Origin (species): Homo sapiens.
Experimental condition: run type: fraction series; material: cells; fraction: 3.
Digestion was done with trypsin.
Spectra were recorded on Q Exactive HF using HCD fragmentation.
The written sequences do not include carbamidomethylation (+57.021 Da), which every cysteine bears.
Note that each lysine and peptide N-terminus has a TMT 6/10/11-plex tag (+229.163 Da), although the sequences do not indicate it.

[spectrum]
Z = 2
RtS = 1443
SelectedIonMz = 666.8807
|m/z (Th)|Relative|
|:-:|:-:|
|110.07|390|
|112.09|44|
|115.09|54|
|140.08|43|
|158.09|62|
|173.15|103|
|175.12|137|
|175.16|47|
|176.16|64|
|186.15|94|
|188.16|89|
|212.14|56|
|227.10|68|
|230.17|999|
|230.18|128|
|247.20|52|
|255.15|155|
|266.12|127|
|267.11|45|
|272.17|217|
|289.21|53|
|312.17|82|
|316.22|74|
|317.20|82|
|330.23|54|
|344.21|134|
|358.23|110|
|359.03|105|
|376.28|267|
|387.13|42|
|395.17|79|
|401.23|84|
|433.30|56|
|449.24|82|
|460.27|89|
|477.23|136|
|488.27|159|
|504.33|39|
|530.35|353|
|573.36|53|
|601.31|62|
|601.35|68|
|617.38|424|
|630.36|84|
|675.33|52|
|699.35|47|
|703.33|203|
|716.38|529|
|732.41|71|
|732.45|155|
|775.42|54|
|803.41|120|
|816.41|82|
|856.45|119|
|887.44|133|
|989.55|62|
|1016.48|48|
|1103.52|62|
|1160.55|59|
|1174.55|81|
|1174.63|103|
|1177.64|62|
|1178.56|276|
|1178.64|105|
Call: NGSLDSPGK, 99%
Chemical formula: C51[13C]8H99N13[15N]2O19 | Precursor mass error: +1.3 ppm | Share of listed intensity explained: 45% | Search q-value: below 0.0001 | Protein: Nuclear migration protein nudC (NUDC, Q9Y266) | Stretches of unproven order: none
Fragment annotation:
ion	m/z
tag ion	230.17
a1+	316.22
b1+	344.21
y1+	376.28
b2+	401.23
y2+	433.30
a3+	460.27
b3+	488.27
y3+	530.35
a4+	573.36
b4+	601.35
y4+	617.38
b5-NH3+	699.35
b5+	716.38
y5+	732.41
a6+	775.42
b6+	803.41
y8+	989.55